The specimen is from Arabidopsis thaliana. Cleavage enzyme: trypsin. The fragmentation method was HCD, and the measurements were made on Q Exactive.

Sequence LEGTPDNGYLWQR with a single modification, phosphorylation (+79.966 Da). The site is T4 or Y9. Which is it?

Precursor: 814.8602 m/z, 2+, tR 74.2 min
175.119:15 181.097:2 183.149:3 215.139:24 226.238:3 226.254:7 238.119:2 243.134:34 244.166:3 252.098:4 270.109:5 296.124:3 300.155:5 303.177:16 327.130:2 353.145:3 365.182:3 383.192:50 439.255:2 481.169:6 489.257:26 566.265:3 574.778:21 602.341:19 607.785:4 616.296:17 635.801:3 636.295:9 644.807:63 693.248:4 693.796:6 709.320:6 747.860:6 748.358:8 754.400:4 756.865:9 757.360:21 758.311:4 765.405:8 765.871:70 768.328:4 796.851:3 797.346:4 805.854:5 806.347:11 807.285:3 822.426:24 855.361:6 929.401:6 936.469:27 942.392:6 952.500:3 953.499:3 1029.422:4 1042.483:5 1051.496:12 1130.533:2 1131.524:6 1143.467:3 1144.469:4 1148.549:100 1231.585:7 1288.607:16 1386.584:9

Modification at T4 explains y6 at 822.426, y7 at 936.469 and y9 at 1148.549; modification at Y9 does not. site: T4 | peptide: LEGT[Phospho]PDNGYLWQR.

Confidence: near certain
Ion assignments:
175.12,y1
215.14,a2
243.13,b2
300.16,b3
303.18,y2
327.13,PDN internal
383.19,b4-H3PO4
481.17,b4
489.26,y3
566.27,y9-NH3++
574.78,y9++
602.34,y4
616.30,y10-H3PO4++
644.81,y11-H3PO4++
693.25,b6
693.80,y11++
709.32,b7-H3PO4
758.31,y12++
765.41,y5
765.87,precursor-H3PO4++
805.85,precursor-H2O++
806.35,precursor-NH3++
807.29,b7
822.43,y6
929.40,b9-H3PO4
936.47,y7
1042.48,b10-H3PO4
1051.50,y8
1130.53,y9-H2O
1131.52,y9-NH3
1148.55,y9
1231.59,y10-H3PO4
1288.61,y11-H3PO4
1386.58,y11